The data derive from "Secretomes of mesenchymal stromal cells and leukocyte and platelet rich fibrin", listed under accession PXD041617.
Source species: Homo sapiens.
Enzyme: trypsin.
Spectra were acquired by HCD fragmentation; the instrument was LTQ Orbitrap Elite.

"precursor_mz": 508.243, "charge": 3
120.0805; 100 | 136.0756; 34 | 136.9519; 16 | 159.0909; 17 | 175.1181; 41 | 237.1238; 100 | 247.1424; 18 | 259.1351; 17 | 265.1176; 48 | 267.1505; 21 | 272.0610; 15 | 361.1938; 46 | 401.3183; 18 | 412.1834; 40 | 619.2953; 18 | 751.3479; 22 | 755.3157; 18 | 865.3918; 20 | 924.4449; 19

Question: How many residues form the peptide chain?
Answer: A total of 11 residues.

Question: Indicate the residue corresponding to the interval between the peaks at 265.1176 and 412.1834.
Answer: The spacing comes out at 147.0658. That corresponds to phenylalanine (F), residue mass 147.0684.

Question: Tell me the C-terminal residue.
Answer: It is arginine (R).

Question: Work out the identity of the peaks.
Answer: 175.1181 = y1, 361.1938 = y2, 751.3479 = y5, 865.3918 = y6, 265.1176 = b2, 412.1834 = b3, 619.2953 = y4-NH3, 237.1238 = a2, 247.1424 = FV internal, 120.0805 = immonium F, 136.0756 = immonium Y, 159.0909 = immonium W

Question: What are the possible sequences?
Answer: TYFFVNDQFWR
Posterior probability: 99%

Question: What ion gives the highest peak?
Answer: The signal at m/z 120.0805 corresponds to immonium F, namely the immonium ion of phenylalanine.

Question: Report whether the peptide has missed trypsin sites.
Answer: No site was missed.

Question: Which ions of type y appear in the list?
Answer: y1, y2, y5 and y6.